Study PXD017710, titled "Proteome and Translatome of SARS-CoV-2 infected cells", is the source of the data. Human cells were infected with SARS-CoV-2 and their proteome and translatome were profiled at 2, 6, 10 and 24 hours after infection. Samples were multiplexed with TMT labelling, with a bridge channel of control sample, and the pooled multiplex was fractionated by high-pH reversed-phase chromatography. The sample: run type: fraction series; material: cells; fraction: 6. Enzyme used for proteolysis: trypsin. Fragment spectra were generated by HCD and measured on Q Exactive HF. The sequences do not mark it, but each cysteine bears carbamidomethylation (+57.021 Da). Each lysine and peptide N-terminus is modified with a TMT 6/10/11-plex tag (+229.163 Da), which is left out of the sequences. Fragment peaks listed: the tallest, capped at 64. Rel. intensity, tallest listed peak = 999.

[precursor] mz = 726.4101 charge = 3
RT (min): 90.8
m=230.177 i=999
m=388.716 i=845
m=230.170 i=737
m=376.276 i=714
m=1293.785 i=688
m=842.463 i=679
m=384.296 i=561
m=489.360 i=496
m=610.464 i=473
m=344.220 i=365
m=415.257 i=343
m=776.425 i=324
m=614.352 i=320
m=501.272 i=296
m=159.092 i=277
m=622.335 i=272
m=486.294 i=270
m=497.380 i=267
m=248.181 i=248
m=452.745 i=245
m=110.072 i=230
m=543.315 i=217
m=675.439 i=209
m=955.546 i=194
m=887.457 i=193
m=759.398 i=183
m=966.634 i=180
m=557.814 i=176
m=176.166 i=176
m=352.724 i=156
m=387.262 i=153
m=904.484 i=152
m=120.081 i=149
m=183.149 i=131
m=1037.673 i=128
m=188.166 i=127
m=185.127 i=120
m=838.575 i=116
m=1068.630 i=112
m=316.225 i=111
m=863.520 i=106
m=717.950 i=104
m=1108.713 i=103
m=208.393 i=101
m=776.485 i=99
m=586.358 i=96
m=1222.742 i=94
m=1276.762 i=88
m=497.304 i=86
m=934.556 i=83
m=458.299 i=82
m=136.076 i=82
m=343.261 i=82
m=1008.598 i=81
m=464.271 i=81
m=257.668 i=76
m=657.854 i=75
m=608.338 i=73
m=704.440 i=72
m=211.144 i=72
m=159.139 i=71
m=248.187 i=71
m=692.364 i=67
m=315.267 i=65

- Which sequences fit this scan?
  QRFDQPLEASTWLK, 99%

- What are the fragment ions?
  m/z 388.72: b4++
m/z 230.17: whole tag
m/z 376.28: y1
m/z 489.36: y2
m/z 776.43: b4
m/z 501.27: b6++
m/z 159.09: imm(W)
m/z 622.34: b8++
m/z 452.75: b5++
m/z 675.44: y3
m/z 887.46: b5-NH3
m/z 759.40: b4-NH3
m/z 557.81: b7++
m/z 904.48: b5
m/z 120.08: imm(F)
m/z 863.52: y5
m/z 776.49: y4
m/z 497.30: b2-NH3
m/z 934.56: y6
m/z 257.67: b2++
m/z 657.85: b9++
m/z 692.36: b10-H2O++

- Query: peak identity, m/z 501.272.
  It is b6++ at m/z 501.272: the first 6 residues (QRFDQP), charge 2+.

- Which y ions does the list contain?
  y1, y2, y3, y4, y5 and y6.

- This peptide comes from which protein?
  Small ribosomal subunit protein mS29 (DAP3, P51398), residues 176 to 189.

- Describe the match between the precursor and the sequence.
  Theory gives m/z 726.4088; the error is then +1.8 ppm.